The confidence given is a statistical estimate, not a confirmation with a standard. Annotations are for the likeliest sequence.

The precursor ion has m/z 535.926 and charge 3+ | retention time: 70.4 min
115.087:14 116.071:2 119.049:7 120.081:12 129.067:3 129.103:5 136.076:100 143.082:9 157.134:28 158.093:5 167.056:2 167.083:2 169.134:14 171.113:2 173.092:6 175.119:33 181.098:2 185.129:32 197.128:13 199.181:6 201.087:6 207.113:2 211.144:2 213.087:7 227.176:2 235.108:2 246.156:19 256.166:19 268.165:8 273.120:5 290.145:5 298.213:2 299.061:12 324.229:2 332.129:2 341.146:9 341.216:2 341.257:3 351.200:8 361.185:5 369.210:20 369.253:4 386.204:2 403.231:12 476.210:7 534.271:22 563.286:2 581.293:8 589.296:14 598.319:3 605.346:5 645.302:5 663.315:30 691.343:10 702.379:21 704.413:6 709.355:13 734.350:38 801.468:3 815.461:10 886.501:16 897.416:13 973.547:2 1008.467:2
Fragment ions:
136.076 → immonium Y
158.093 → y1-NH3
169.134 → a2
171.113 → internal VA
173.092 → internal AT
175.119 → y1
197.128 → b2
201.087 → internal AE
207.113 → internal YA-CO
213.087 → internal PD
235.108 → internal YA
268.165 → b3
273.120 → y2-NH3
290.145 → y2
332.129 → internal AEM
341.146 → internal PDQ
341.216 → a4
351.200 → b4-H2O
369.210 → b4
386.204 → y3-NH3
403.231 → y3
534.271 → y4
563.286 → b6-H2O
581.293 → b6
645.302 → y5-H2O
663.315 → y5
691.343 → b7-H2O
709.355 → b7
734.350 → y6
897.416 → y7
Sequence: PVATPDQYAEMLDR (99%)
Elemental formula: C69H108N18O24S; Share of listed intensity explained: 59%; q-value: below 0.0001; Order taken from the database: P1-V2, P5-D6

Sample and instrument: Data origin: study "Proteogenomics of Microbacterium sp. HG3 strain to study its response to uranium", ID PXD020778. The analysed material came from Microbacterium sp. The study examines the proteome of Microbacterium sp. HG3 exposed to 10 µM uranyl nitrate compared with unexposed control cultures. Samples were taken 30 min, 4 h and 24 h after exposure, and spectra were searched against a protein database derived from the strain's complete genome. Conditions of this sample: strain: HG3. Cleaved with trypsin. Tandem mass spectra were obtained on Q Exactive HF.